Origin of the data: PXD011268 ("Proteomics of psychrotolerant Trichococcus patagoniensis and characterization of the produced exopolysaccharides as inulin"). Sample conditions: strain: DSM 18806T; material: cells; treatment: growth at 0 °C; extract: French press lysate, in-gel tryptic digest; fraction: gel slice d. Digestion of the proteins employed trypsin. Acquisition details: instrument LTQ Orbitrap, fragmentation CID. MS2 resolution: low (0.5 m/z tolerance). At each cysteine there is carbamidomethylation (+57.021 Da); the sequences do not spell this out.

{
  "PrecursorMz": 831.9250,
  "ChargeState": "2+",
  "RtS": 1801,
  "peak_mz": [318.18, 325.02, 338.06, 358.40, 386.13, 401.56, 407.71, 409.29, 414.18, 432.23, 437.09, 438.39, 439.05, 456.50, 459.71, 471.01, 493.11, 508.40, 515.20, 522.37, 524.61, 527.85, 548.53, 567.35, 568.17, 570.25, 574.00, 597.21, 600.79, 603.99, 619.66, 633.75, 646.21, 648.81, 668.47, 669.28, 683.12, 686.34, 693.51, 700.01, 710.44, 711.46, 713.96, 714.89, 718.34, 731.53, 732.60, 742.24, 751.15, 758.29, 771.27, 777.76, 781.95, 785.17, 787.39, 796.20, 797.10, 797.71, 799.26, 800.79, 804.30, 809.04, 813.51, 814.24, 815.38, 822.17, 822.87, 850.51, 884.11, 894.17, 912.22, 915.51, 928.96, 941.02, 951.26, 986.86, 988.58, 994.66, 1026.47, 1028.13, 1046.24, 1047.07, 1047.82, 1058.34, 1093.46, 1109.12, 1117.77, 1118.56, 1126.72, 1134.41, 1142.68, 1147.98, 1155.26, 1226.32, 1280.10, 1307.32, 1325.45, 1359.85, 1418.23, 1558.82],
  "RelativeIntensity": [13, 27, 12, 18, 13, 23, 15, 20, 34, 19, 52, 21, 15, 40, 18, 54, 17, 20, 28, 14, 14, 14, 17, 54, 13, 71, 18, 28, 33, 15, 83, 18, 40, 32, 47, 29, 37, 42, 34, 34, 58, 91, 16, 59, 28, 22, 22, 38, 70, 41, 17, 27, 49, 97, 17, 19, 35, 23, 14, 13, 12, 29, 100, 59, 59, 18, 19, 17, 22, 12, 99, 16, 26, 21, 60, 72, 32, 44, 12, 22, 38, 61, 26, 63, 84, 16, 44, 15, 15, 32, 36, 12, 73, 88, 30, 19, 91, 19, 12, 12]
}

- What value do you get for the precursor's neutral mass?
  Subtract 1.00728 from the m/z and multiply the result by 2: 1661.835 Da.

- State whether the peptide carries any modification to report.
  No modifications to list.

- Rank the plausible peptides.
  LVDEIVQDGGEAVYR (99%)

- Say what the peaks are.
  y2 +YR	338.06
y3 +V	437.09
y7	751.15
y10 +VQD	1093.46
y12^2+ +EI	668.47
b5	570.25
b7 +VQ	797.10
b8 +D	912.22
b10 +GG	1026.47
b11 +E	1155.26
b12 +A	1226.32
b13 +V	1325.45
b4-H2O	439.05
b8-H2O	894.17
b13-H2O	1307.32
precursor-H2O^2+	822.87

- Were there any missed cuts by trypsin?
  None present.

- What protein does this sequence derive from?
  NADP-dependent 3-hydroxy acid dehydrogenase YdfG (C8U37_11238, A0A2T5IIW0), residues 45 to 59.

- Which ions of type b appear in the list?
  b5, b7, b8, b10, b11, b12 and b13.

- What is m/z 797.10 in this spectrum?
  The signal at m/z 797.10 corresponds to b7, namely the first 7 residues (LVDEIVQ), charge 1+.